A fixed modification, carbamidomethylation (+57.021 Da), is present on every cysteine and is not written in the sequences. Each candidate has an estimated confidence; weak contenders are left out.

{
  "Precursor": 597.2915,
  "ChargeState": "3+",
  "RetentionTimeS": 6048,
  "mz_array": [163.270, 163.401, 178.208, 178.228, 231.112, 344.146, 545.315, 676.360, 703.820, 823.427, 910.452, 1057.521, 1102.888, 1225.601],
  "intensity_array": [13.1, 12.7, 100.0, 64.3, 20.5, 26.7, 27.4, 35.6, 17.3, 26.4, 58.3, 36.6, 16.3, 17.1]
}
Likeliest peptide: EFLDDLFSFMQK(+114.04)R (confidence 90%)
Theoretical neutral mass: 1788.8505 Da; Precursor error: +1.2 ppm; Backbone bonds with an ion: 5 of 12; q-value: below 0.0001; Neutral mass: 1788.853 Da
Peaks accounted for: 344.146 = internal LDD; 545.315 = y_3; 676.360 = y_4; 823.427 = y_5; 910.452 = y_6; 1057.521 = y_7

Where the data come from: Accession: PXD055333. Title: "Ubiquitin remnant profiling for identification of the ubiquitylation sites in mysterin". The sample was prepared from Homo sapiens. Sample conditions: strain: HEK293T; material: cells; genotype: mysterin RING finger mutant (H4014N) overexpression; extract: K-ε-GG ubiquitin remnant peptide enrichment. Proteins were subjected to digestion with trypsin. Measured on Orbitrap Fusion Lumos (HCD).